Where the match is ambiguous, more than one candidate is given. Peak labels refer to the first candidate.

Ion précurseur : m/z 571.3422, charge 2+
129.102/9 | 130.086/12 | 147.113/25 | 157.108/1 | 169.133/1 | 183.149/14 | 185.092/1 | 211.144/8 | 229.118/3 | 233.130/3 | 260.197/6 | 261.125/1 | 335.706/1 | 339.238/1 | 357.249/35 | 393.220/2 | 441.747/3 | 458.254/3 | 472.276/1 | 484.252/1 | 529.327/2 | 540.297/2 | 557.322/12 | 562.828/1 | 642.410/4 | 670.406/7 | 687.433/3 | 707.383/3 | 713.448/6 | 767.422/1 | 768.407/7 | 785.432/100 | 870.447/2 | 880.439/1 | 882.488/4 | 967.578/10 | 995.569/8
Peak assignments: y1 at 147.113, y2 at 260.197, y3 at 357.249, y4 at 472.276, b4 at 458.254, b5 at 557.322, b6 at 670.406, b6++ at 335.706, b7 at 785.432, b7++ at 393.220, b8 at 882.488, b8++ at 441.747, b9 at 995.569, y1-H2O at 129.102, y1-NH3 at 130.086, y3-H2O at 339.238, b5-NH3 at 540.297, b7-H2O at 767.422, b7-NH3 at 768.407, a5 at 529.327, a6 at 642.410, a9 at 967.578, precursor-NH3++ at 562.828, PI-CO internal at 183.149, PI internal at 211.144, LD internal at 229.118
Proposed sequence: RVMAVLDPIK (0.99)
Calculated mass: 1140.6689 Da; Cleavages seen: 6 of 9; Neutral mass: 1140.670 Da; Order not shown by the fragments: R1-A4

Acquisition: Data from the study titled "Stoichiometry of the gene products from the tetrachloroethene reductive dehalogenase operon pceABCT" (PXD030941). The sample was prepared from Dehalobacter restrictus. Peptides were generated by digestion with trypsin. The spectra come from Orbitrap Exploris 480, and fragmentation was by HCD.